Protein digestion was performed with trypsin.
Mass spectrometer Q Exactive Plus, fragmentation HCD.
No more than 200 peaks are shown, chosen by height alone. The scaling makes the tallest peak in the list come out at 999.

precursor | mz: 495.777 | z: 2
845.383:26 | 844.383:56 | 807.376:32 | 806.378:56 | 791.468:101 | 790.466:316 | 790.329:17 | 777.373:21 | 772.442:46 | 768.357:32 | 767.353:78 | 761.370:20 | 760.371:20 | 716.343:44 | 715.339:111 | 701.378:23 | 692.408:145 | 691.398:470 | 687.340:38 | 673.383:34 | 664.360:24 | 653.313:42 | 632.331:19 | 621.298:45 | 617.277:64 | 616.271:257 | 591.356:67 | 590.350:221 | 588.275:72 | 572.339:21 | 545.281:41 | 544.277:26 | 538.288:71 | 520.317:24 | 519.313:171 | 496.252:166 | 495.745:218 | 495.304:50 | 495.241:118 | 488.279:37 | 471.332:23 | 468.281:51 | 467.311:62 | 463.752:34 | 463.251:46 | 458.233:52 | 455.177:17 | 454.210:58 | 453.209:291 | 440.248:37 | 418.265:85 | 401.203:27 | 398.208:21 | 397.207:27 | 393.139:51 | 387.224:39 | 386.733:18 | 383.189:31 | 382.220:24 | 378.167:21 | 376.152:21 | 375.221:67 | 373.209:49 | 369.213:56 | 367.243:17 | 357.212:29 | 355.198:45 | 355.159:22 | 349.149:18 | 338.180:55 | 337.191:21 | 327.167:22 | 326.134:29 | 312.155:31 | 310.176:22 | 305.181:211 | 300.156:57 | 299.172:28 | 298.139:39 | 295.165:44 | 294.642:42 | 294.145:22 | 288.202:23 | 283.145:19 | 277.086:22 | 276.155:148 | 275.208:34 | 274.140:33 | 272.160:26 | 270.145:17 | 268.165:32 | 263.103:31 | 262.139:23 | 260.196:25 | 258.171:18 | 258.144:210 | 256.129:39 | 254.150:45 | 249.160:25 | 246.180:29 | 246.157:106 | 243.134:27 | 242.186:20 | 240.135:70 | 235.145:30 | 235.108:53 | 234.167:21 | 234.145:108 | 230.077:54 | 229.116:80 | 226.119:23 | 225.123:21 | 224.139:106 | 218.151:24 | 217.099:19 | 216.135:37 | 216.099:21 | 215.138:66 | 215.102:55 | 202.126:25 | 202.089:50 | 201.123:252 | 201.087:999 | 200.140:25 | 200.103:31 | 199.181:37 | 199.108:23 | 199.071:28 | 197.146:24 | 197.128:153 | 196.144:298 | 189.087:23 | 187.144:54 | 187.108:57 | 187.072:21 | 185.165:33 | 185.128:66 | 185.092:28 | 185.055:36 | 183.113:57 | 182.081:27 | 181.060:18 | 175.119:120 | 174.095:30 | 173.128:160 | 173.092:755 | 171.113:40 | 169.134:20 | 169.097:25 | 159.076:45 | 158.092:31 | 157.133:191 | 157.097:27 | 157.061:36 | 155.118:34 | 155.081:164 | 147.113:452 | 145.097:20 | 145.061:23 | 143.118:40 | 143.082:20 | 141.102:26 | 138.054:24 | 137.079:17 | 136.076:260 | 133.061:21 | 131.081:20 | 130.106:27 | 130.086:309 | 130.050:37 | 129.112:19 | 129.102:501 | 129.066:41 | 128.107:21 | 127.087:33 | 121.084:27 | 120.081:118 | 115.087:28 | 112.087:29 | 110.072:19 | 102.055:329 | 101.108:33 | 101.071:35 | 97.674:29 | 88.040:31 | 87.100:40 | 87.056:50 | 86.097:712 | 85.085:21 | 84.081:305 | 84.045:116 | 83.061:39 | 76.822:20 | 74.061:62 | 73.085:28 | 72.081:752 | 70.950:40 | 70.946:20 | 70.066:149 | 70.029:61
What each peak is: 147.113 y1, 234.145 y2, 305.181 y3, 418.265 y4, 519.313 y5, 590.350 y6, 691.398 y7, 790.466 y8, 201.087 b2, 300.156 b3, 401.203 b4, 129.102 y1-H2O, 130.086 y1-NH3, 216.135 y2-H2O, 572.339 y6-H2O, 673.383 y7-H2O, 386.733 y8-H2O^2, 387.224 y8-NH3^2, 383.189 b4-H2O, 173.092 a2, 272.160 a3, 373.209 a4, 131.081 int AS-CO, 157.133 int IA-CO, 159.076 int AS, 173.128 int VT-CO, 183.113 int VT-H2O, 185.128 int IA, 187.144 int TI-CO, 197.128 int TI-H2O, 201.123 int VT, 215.138 int TI, 229.116 int Q(+0.98)V, 256.129 int TAT-H2O, 274.140 int TAT, 357.212 int ATIA, 72.081 imm. V, 74.061 imm. T, 84.081 imm. K-NH3, 86.097 imm. L/I, 101.108 imm. K, 73.085 imm. V M+1, 85.085 imm. K-NH3 M+1, 87.100 imm. L/I M+1, 174.095 a2 M+1, 202.089 b2 M+1, 202.126 int VT M+1, 520.317 y5 M+1, 591.356 y6 M+1, 791.468 y8 M+1
Best hit: AQ(+0.98)VTATIASK (near certain)
Molecular formula: C42H75N11O16
Calculated mass: 989.5393 Da
Intensity explained: 52%
Cleavages seen: 8 of 9
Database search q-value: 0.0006
Observed mass: 989.539 Da